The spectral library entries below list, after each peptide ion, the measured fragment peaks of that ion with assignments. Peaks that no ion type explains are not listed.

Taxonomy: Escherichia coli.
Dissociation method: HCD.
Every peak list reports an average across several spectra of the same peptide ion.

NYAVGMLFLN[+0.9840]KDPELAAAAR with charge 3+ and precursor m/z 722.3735
175.119	33 [y1]
199.108	13 [internal PE-CO]
227.101	13 [internal PE]
228.134	29 [internal AVG]
250.118	99 [a2]
261.087	25 [b2-NH3]
278.113	78 [b2]
302.153	16 [internal GML]
349.151	72 [b3]
449.227	19 [internal GMLF]
459.267	18 [y5]
572.352	20 [y6]
798.445	100 [y8]
859.450	14 [y16²⁺]
913.467	32 [y9]
944.501	17 [y18²⁺]
1041.561	17 [y10]
1156.597	33 [y11]
1269.676	20 [y12]
Estimated confidence: confident

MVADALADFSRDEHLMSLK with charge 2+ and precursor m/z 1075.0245
203.121	83 [a2]
231.116	63 [b2]
258.108	36 [internal ADA]
260.196	21 [y2]
286.139	11 [internal VAD]
302.152	14 [b3]
347.228	89 [y3]
357.176	13 [internal VADA]
417.180	29 [b4]
460.222	13 [a5]
478.269	100 [y4]
488.216	17 [b5]
591.352	34 [y5]
601.299	19 [b6]
728.410	31 [y6]
779.850	27 [b14²⁺]
787.365	12 [b8]
857.452	15 [y7]
945.427	11 [b17²⁺]
1292.588	26 [b12]
1362.677	38 [y11]
1421.635	55 [b13]
1477.700	28 [y12]
1548.742	31 [y13]
1558.690	26 [b14]
1643.778	15 [a15]
1661.832	17 [y14]
1671.773	27 [b15]
1802.818	14 [b16]
Estimated confidence: confident